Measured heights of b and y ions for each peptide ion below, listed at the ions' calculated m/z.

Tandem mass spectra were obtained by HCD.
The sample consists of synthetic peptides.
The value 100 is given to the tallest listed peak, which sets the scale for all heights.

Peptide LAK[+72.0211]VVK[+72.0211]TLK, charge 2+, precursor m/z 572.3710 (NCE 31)
147.1128	35	y1
185.1284	30	b2
260.1969	7	y2
361.2445	23	y3
380.2524	2	y6^2
385.2445	52	b3
442.7762	1	b7^2
480.3104	27	y7^2
484.3130	7	b4
515.8290	11	y8^2
561.3607	27	y4
583.3813	2	b5
660.4291	68	y5
759.4974	100	y6
783.4974	1	b6
959.6136	47	y7
1030.6506	28	y8

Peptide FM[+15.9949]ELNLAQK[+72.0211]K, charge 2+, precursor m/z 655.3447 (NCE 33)
147.1128	24	y1
295.1111	65	b2
330.2080	1	y5^2
347.2289	65	y2
424.1537	52	b3
475.2875	27	y3
537.2377	10	b4
546.3246	68	y4
581.8105	4	y9^2
651.2807	4	b5
659.4086	33	y5
764.3647	5	b6
773.4516	77	y6
835.4019	1	b7
886.5356	49	y7
1015.5782	100	y8
1162.6136	7	y9

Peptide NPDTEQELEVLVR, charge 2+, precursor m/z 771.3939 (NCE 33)
175.1190	77	y1
212.1030	43	b2
327.1299	12	b3
387.2714	44	y3
486.3398	43	y4
615.3824	48	y5
714.3724	19	y12^2
728.4665	70	y6
857.5091	81	y7
985.5677	81	y8
1114.6102	76	y9
1215.6580	100	y10
1330.6849	40	y11

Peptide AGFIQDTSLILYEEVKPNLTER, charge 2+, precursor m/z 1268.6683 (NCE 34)
175.1190	24	y1
276.1343	62	b3
389.2183	21	b4
405.2092	9	y3
517.2769	7	b5
518.2933	7	y4
632.3038	10	b6
729.3890	100	y6
733.3515	8	b7
820.3835	5	b8
857.4839	37	y7
933.4677	12	b9
956.5524	27	y8
1010.5335	5	y17^2
1085.5950	35	y9
1214.6376	41	y10
1377.7009	65	y11
1490.7849	81	y12
1603.8690	40	y13
1716.9530	15	y14
1803.9851	13	y15
1905.0327	9	y16

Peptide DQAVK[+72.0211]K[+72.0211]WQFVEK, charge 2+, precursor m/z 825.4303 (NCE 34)
147.1128	25	y1
244.0928	100	b2
276.1554	20	y2
315.1299	92	b3
375.2238	12	y3
414.1983	16	b4
522.2922	33	y4
614.3144	6	b5
618.8348	4	y8^2
650.3508	19	y5
814.4305	4	b6
836.4301	35	y6
1036.5463	33	y7
1128.5684	4	b8
1236.6624	40	y8
1335.7307	13	y9
1406.7678	10	y10

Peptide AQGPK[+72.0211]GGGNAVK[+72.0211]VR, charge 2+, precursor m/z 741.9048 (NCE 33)
175.1190	11	y1
200.1030	11	b2
257.1244	7	b3
274.1874	7	y2
354.1772	1	b4
474.3035	15	y3
554.2933	2	b5
565.3198	4	y10^2
573.3719	8	y4
613.8462	34	y11^2
642.3569	20	y12^2
644.4090	7	y5
706.3862	1	y13^2
758.4519	5	y6
815.4734	10	y7
872.4948	26	y8
929.5163	100	y9
1129.6324	20	y10
1226.6852	13	y11
1283.7067	31	y12

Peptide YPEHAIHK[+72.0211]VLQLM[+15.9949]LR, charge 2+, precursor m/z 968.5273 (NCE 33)
175.1190	44	y1
261.1234	27	b2
288.2030	14	y2
390.1660	11	b3
435.2384	9	y3
527.2249	45	b4
548.3225	9	y4
598.2620	100	b5
630.8404	10	b10^2
676.3810	19	y5
694.8697	6	b11^2
711.3461	72	b6
773.9479	56	y12^2
789.4651	27	y6
838.4692	9	y13^2
848.4050	25	b7
886.9956	30	y14^2
888.5335	35	y7
1048.5210	33	b8
1088.6497	33	y8
1147.5895	29	b9
1225.7085	90	y9
1260.6736	18	b10
1338.7926	43	y10
1388.7321	17	b11
1409.8297	33	y11
1501.8162	11	b12

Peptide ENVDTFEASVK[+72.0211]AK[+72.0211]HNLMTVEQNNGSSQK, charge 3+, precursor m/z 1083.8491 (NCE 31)
147.1128	26	y1
225.1214	1	y4^2
244.0928	100	b2
343.1612	36	b3
362.2034	9	y3
458.1881	4	b4
506.2569	9	y5
559.2358	11	b5
620.2998	3	y6
706.3043	2	b6
718.3459	1	y13^2
734.3428	17	y7
835.3469	8	b7
843.8969	6	y15^2
862.4013	30	y8
906.3840	8	b8
943.9549	15	y16^2
991.4439	19	y9
993.4160	4	b9
1079.5315	9	y18^2
1080.5176	19	b18^2
1090.5123	4	y10
1129.0657	3	y19^2
1130.0518	4	b19^2
1172.5817	20	y20^2
1191.5601	35	y11
1208.1002	27	y21^2
1272.6216	24	y22^2
1322.6005	30	y12
1346.1558	15	y23^2
1396.6796	4	y24^2
1435.6846	6	y13

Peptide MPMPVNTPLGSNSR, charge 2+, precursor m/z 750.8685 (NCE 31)
175.1190	28	y1
229.1005	38	b2
360.1410	52	b3
365.6957	1	y7^2
416.2196	9	y8^2
457.1938	7	b4
463.2259	9	y4
520.2474	16	y5
556.2622	9	b5
571.3016	43	y11^2
633.3315	5	y6
636.8219	20	y12^2
685.3483	13	y13^2
730.3842	63	y7
771.3528	1	b7
831.4319	19	y8
945.4749	52	y9
1044.5432	12	y10
1141.5961	100	y11
1239.5861	1	b12
1272.6365	28	y12
1369.6892	5	y13

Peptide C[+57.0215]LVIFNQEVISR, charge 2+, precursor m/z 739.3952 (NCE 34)
175.1190	61	y1
262.1510	8	y2
274.1220	86	b2
373.1904	73	b3
375.2350	11	y3
474.3035	12	y4
603.3461	9	y5
731.4046	10	y6
845.4476	30	y7
992.5160	99	y8
1105.6000	100	y9
1204.6685	57	y10

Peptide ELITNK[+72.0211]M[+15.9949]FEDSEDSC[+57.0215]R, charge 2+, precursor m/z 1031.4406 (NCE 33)
175.1190	100	y1
243.1339	24	b2
356.2180	12	b3
457.2657	11	b4
571.3086	32	b5
918.4601	28	b7

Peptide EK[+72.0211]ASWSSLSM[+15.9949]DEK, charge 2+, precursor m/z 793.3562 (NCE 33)
147.1128	14	y1
276.1554	17	y2
330.1660	59	b2
391.1823	16	y3
401.2031	34	b3
488.2351	4	b4
538.2177	15	y4
625.2498	53	y5
738.3339	18	y6
825.3658	43	y7
912.3979	100	y8
1098.4772	39	y9
1185.5093	52	y10
1256.5464	52	y11